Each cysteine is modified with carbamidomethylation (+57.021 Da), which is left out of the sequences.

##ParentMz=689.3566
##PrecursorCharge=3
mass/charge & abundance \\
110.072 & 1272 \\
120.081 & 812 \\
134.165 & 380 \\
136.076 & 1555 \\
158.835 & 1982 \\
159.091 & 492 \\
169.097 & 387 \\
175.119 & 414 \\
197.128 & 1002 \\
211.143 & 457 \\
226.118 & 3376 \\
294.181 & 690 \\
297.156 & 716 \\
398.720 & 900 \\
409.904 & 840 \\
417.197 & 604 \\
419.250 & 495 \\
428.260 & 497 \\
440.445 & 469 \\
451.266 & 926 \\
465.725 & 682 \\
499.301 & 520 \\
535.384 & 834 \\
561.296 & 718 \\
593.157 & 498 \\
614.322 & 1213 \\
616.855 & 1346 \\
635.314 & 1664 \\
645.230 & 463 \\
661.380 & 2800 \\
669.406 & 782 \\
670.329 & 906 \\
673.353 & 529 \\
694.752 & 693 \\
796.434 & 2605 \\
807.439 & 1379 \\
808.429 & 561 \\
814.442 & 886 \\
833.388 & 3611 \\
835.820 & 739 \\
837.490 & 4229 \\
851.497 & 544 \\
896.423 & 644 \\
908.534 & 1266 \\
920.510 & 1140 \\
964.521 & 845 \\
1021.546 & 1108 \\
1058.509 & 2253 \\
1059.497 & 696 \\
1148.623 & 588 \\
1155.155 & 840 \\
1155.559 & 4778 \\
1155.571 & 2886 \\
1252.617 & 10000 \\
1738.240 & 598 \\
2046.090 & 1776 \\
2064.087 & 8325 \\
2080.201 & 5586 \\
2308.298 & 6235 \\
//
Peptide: HTVLYISPPPEDLLDNSR (90%)
Molecular formula: C92H144N24O30 | Error: -0.0 ppm | Intensity explained: 29% | Bonds covered: 7 of 17 | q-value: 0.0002 | Neutral mass: 2065.048 Da | Residues whose order the peaks leave open: H1-L4, P10-S17
Fragment matches: imm H (110.072) | imm Y (136.076) | y1+ (175.119) | b7-H2O++ (398.720) | b4+ (451.266) | b5+ (614.322) | y12++ (670.329) | b7-H2O+ (796.434) | b7+ (814.442) | y9+ (1058.509) | y10+ (1155.559) | y11+ (1252.617)

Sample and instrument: The sample comes from Homo sapiens. DSP-crosslinked HCT116 lysates; antibody pull-down on protein G magnetic beads, on-column trypsin digestion, C18 StageTips; 50 cm PepMap column, 140 min gradient, Q Exactive Plus, data-dependent top-10 HCD; MaxQuant/Andromeda peak lists. Sample details: strain: HCT116; material: cells; treatment: DSP crosslinking; extract: immunoprecipitation, on-bead tryptic digest. Protein cleavage by trypsin. Measurements were performed with Q Exactive Plus as the instrument. Peaks come from MaxQuant's processed lists, in which most multiply charged fragments are given as 1+.